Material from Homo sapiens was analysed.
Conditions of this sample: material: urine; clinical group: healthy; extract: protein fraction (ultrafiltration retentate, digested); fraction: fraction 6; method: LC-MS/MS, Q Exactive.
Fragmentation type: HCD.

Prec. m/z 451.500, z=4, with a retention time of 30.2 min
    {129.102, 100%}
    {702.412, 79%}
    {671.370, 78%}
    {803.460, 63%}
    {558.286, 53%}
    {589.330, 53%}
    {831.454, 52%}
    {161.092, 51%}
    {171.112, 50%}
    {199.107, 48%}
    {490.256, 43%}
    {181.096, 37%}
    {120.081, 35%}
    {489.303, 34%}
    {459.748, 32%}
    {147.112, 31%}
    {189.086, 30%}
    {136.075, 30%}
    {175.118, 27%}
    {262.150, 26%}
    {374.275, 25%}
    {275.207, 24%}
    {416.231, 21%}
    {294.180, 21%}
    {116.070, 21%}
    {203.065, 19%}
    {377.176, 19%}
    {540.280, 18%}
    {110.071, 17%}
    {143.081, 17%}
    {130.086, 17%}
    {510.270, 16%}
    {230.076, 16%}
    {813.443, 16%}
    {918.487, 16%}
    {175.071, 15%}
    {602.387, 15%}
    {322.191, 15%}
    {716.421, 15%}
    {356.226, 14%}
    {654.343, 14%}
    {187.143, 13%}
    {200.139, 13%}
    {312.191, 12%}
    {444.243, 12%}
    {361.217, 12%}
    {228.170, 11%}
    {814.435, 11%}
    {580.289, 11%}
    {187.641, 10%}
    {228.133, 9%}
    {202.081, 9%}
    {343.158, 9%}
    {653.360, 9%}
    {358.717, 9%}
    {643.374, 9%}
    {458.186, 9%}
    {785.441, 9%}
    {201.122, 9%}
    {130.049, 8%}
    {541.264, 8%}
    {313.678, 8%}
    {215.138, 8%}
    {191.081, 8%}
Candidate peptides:
1) DSLKNILTSN(deam)NIDVKK, 0.95
Mods: deamidation on N10
Bond coverage: 13 of 15
Source protein: Apolipoprotein D (APOD, P05090)
Species: Homo sapiens
Peaks accounted for:
y1-H2O	129.102
b6	671.370
b5	558.286
y7	831.454
y4	489.303
y8^2	459.748
y1	147.112
y3	374.275
y2	275.207
y7^2	416.231
b2	203.065
b5-H2O	540.280
y1-NH3	130.086
y9^2	510.270
y7-H2O	813.443
y8	918.487
a2	175.071
y5	602.387
y6	716.421
int LKN	356.226
b6-NH3	654.343
b4	444.243
y7-NH3	814.435
y3^2	187.641
int N(deam)NI	343.158
b6-H2O	653.360
y6^2	358.717
a6	643.374
int N(deam)NID	458.186
b5-NH3	541.264